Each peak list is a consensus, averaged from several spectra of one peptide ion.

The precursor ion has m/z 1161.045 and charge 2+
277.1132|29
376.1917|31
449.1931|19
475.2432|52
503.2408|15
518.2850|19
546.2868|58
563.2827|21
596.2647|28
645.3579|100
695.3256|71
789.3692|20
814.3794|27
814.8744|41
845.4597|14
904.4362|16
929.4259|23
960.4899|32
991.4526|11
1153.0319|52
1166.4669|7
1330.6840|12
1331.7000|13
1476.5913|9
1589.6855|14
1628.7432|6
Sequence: FEVVAVSLDSEESSFNESFAK
Estimated confidence: confident
Modifications: none
Elemental formula: C103H153N23O38
Theoretical neutral mass: 2320.0747 Da
Residues the ladder does not order: F1-E2, S10-S13, S14-F15, N16-K21
Annotated peaks:
277.1132|29 (b2)
376.1917|31 (b3)
449.1931|19 (n/a)
475.2432|52 (b4)
503.2408|15 (n/a)
518.2850|19 (a5)
546.2868|58 (b5)
563.2827|21 (y5-H2O)
596.2647|28 (n/a)
645.3579|100 (b6)
695.3256|71 (y6)
789.3692|20 (n/a)
814.3794|27 (n/a)
814.8744|41 (n/a)
845.4597|14 (b8)
904.4362|16 (n/a)
929.4259|23 (y8)
960.4899|32 (b9)
991.4526|11 (n/a)
1153.0319|52 (n/a)
1166.4669|7 (n/a)
1330.6840|12 (n/a)
1331.7000|13 (n/a)
1476.5913|9 (y13)
1589.6855|14 (y14)
1628.7432|6 (n/a)

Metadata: The sample under study is from Zea mays. How were the ions fragmented? By CID.